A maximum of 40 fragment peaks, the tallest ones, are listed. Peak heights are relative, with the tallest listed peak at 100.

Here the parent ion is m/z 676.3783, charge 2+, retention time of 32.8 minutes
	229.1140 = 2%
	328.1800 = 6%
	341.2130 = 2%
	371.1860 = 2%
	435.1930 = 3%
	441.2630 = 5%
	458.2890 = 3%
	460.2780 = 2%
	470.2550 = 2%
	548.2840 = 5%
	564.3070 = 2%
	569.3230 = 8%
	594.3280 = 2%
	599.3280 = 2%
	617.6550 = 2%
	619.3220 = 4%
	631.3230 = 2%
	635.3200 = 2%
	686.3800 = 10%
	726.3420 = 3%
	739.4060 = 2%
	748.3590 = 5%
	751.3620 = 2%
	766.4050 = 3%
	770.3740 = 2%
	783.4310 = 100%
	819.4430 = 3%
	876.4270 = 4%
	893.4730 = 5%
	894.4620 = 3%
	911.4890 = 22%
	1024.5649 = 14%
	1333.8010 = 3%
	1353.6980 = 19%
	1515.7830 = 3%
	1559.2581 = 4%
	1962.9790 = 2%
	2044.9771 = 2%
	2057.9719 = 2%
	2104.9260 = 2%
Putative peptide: EVVLQPPELTAR
Conf.: 0.99
Close rivals: none close
PTMs: none; Chemical formula: C60H102N16O19; Explained intensity: 67%; Bonds covered: 6 of 11; Organism: Homo sapiens; Precursor neutral mass: 1350.742 Da; Residues whose order the peaks leave open: E1-V2, P7-E8, L9-R12
What each peak is: [(783.4310, "y7"), (911.4890, "y8"), (1024.5649, "y9"), (686.3800, "y6"), (569.3230, "b5"), (328.1800, "b3"), (441.2630, "b4"), (893.4730, "y8-H2O"), (894.4620, "y8-NH3"), (766.4050, "y7-NH3"), (229.1140, "b2"), (341.2130, "internal-VLQ"), (460.2780, "y4")]

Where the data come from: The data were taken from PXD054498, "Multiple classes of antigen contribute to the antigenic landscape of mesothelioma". Biological source: Homo sapiens. Sample conditions: material: pleural effusion cells; clinical group: epithelioid malignant pleural mesothelioma; extract: HLA class I peptides (W6/32 immunoprecipitation). The peptides were not produced by a protease digestion step. For these measurements the instrument was Bruker Daltonics timsTOF series.